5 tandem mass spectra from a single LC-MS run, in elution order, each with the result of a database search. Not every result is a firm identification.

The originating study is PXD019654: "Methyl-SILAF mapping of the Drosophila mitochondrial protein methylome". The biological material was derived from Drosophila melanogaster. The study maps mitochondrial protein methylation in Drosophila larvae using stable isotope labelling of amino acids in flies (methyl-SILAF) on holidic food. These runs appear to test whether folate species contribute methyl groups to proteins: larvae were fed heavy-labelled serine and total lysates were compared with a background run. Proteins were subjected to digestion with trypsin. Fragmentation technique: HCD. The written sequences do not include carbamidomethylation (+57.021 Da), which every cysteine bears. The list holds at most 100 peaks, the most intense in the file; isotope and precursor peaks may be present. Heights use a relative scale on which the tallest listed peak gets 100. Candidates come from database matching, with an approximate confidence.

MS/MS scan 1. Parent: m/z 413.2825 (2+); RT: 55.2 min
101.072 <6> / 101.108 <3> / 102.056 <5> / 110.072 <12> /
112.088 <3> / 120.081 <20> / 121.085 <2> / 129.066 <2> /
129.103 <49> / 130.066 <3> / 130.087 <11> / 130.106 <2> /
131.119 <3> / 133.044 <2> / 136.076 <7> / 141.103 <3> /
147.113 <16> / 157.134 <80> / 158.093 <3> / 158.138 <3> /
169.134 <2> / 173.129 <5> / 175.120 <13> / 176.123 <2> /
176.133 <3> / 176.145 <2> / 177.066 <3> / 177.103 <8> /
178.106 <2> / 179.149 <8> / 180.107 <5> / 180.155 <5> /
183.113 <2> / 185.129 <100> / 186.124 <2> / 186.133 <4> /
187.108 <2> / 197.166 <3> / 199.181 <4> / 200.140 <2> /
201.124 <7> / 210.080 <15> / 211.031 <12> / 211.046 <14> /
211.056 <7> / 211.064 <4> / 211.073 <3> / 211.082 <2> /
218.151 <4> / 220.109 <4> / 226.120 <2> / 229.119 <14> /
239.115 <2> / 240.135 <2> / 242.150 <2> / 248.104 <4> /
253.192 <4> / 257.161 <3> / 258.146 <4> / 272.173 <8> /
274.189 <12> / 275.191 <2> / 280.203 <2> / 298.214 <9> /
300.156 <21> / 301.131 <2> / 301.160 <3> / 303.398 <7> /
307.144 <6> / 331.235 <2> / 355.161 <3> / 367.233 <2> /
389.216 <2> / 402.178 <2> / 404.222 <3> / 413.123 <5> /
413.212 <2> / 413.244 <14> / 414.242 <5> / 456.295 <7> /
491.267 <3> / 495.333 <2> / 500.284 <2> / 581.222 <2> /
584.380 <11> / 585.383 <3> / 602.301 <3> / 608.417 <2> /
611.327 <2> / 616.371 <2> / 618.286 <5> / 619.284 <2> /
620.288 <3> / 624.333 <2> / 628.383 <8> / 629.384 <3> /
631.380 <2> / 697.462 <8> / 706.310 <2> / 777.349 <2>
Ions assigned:
  147.113 y1
  218.151 y2
  331.235 y3
  584.380 y6
  697.462 y7
  495.333 b5
  608.417 b6
  129.103 y1-H2O
  130.087 y1-NH3
  200.140 y2-H2O
  201.124 y2-NH3
  101.108 a1
  130.106 y1-H2O 13C
  585.383 y6 13C
Best hit: KLGPVIAK, 75%

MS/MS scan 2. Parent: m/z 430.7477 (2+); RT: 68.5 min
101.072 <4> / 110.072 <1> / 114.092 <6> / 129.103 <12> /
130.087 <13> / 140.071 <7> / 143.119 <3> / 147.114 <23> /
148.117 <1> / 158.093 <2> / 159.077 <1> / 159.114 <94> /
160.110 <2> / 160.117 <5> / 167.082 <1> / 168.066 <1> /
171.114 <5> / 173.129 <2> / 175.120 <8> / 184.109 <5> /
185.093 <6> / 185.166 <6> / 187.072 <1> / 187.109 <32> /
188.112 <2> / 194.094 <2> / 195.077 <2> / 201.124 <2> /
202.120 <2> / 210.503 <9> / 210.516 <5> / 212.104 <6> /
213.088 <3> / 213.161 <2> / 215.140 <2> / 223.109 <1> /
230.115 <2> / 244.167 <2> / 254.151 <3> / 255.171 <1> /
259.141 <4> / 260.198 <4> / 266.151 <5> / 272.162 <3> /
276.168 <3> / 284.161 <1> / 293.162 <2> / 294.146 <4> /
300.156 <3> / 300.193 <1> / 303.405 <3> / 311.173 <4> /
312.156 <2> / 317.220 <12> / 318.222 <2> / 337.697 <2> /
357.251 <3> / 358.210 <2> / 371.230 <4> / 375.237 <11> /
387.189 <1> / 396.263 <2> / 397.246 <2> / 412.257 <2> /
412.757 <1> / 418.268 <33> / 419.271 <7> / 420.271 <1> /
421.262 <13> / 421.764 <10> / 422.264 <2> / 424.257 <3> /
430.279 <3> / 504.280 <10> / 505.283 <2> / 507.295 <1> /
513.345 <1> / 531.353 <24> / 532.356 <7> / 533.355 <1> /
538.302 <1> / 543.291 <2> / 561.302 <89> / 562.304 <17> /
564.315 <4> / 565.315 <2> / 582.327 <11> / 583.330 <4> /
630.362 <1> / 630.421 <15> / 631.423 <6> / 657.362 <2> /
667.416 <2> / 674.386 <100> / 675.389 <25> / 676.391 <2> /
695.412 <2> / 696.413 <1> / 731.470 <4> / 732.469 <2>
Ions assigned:
  175.120 y1
  276.168 y2
  375.237 y3
  504.280 y4
  561.302 y5
  674.386 y6
  337.697 y6++
  187.109 b2
  300.193 b3
  158.093 y1-NH3
  259.141 y2-NH3
  358.210 y3-NH3
  543.291 y5-H2O
  657.362 y6-NH3
  159.114 a2
  143.119 IG-CO internal
  159.077 GE-CO internal
  171.114 IG internal
  173.129 VT-CO internal
  185.166 VI-CO internal
  187.072 GE internal
  201.124 VT internal
  213.161 VI internal
  300.156 IGE internal
  387.189 GEVT internal
  160.117 a2 13C
  188.112 b2 13C
  505.283 y4 13C
  562.304 y5 13C
  675.389 y6 13C
  676.391 y6 13C2
Best hit: SVIGEVTR, 95%
Formula: C36H65N11O13; Calculated monoisotopic mass: 859.4763 Da; Mass error: +5.2 ppm
Further peaks fit a co-eluting peptide: QTVITGIK [z=2] - y1 147.114, b2 230.115, y2 260.198, y3 317.220, y4 418.268, y5 531.353, y6 630.421, y7 731.470

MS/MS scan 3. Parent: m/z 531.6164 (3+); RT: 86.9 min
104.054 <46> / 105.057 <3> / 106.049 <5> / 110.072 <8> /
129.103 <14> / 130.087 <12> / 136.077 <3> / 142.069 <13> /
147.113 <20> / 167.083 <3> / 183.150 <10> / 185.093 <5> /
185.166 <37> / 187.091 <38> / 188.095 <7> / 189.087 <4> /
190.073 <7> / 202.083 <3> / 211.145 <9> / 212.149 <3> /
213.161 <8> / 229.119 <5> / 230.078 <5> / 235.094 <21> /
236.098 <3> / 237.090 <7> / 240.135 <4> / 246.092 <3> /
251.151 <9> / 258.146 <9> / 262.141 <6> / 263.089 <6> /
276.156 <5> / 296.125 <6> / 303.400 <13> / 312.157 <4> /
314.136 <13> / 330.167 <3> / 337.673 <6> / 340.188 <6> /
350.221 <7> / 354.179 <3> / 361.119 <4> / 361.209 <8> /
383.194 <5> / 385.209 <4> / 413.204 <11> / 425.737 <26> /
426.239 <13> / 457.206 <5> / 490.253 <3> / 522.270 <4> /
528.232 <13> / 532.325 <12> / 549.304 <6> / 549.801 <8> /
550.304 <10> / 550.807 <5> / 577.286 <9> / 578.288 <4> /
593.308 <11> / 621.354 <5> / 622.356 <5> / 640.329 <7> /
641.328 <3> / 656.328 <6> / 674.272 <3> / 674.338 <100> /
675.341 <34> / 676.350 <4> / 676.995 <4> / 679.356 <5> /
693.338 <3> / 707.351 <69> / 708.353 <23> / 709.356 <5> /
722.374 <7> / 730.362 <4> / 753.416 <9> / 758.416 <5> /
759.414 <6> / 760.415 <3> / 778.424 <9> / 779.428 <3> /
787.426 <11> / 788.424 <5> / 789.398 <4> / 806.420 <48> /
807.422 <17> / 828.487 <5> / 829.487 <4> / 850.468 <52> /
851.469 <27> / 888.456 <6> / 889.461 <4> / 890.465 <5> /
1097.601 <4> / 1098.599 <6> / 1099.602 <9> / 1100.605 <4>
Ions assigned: no ion series assigned
Best hit: no peptide assigned

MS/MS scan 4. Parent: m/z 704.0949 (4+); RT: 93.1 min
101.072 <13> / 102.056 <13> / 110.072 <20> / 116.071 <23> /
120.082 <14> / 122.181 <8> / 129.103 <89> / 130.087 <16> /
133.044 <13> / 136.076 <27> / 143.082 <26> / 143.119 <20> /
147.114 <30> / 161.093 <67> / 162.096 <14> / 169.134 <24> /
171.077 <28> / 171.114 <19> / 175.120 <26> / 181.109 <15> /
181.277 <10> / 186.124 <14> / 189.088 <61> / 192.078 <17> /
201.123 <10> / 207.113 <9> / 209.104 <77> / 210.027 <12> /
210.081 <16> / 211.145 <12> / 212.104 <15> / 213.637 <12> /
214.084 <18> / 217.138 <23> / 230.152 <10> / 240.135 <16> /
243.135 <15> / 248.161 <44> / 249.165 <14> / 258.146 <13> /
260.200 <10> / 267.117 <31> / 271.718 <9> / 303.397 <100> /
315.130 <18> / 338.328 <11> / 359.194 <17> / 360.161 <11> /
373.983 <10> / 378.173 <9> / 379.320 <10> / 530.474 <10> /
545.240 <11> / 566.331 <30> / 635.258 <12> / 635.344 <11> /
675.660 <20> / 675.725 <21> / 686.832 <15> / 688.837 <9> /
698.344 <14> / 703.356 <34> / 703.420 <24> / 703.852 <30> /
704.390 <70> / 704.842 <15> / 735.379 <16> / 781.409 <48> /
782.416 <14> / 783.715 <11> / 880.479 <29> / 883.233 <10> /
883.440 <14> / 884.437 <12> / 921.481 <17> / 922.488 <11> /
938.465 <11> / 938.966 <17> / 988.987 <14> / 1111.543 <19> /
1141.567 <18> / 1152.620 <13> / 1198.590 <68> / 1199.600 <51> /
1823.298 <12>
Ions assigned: no ion series assigned
Best hit: unknown

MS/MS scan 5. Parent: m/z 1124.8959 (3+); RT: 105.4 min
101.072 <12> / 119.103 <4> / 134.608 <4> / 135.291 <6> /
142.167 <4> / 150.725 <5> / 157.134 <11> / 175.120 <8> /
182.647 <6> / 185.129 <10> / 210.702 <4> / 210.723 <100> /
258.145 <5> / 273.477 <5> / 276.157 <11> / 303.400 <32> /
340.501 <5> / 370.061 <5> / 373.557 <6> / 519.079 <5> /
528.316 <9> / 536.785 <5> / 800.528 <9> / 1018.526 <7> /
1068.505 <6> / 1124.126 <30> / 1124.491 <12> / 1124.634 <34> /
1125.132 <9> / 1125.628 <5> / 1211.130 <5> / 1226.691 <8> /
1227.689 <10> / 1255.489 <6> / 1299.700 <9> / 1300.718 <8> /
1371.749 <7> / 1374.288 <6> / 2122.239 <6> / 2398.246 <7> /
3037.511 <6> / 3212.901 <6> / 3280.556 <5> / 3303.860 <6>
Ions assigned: no ion series assigned
Best hit: no peptide assigned